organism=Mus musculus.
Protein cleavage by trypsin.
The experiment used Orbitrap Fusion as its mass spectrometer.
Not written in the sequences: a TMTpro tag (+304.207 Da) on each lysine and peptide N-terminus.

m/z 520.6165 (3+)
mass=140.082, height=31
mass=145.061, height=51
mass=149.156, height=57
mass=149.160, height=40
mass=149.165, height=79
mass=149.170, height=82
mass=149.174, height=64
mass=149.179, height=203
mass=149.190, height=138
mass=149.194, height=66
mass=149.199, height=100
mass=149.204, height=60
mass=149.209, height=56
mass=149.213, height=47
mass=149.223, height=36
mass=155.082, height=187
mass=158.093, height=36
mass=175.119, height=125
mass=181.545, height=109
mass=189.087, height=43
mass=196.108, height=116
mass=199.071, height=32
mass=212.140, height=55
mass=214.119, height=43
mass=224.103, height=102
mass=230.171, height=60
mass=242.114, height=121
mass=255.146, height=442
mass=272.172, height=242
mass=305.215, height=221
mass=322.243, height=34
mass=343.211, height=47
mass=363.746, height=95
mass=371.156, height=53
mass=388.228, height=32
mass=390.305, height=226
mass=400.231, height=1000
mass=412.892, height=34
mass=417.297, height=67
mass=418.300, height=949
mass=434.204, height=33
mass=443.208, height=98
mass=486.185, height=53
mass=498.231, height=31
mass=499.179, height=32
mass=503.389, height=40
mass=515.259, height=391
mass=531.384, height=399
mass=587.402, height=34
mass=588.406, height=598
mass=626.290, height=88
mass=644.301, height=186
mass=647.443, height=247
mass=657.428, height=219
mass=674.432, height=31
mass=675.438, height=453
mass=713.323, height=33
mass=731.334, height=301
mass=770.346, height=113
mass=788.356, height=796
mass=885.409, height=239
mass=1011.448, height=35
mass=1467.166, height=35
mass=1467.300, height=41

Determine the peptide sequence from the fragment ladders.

The 3+ precursor ion, m/z 520.6165, has neutral mass 1558.828 Da.

y series, reading in from the C-terminus, initial value water plus a proton (19.018):
y1 175.119: +156.101 = R
y2 272.172: +97.053 = P
y3 343.211: +71.039 = A
y4 400.231: +57.020 = G
y5 515.259: +115.028 = D
y6 644.301: +129.042 = E
y7 731.334: +87.033 = S
y8 788.356: +57.022 = G
y9 885.409: +97.053 = P
Gap from the last y ion to MH+: 674.43 = an unresolved gap

b ions: N-terminus first, starting mass one proton (1.007):
b1 418.300: +417.293 = L/I with the terminal +304.21
b2 531.384: +113.084 = L/I
b3 588.406: +57.022 = G
b4 675.438: +87.032 = S

Matched to LLGSPGSEDGAPR, 1558.828 Da calc. The mass differences alone cannot distinguish L from I.

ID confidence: 99%
Fragment assignments: internal GS 145.061; internal PG 155.082; y1-NH3 158.093; y1 175.119; internal GSP-H2O 224.103; internal GSP 242.114; y2-NH3 255.146; y2 272.172; cleaved tag 305.215; y3 343.211; internal PGSE 371.156; a1 390.305; y4 400.231; b1 418.300; y9-H2O++ 434.204; y9++ 443.208; internal PGSED 486.185; y5-NH3 498.231; a2 503.389; y5 515.259; b2 531.384; b3 588.406; y6-H2O 626.290; y6 644.301; a4 647.443; b4-H2O 657.428; b4 675.438; y7-H2O 713.323; y7 731.334; y8-H2O 770.346; y8 788.356; y9 885.409; y11-H2O 1011.448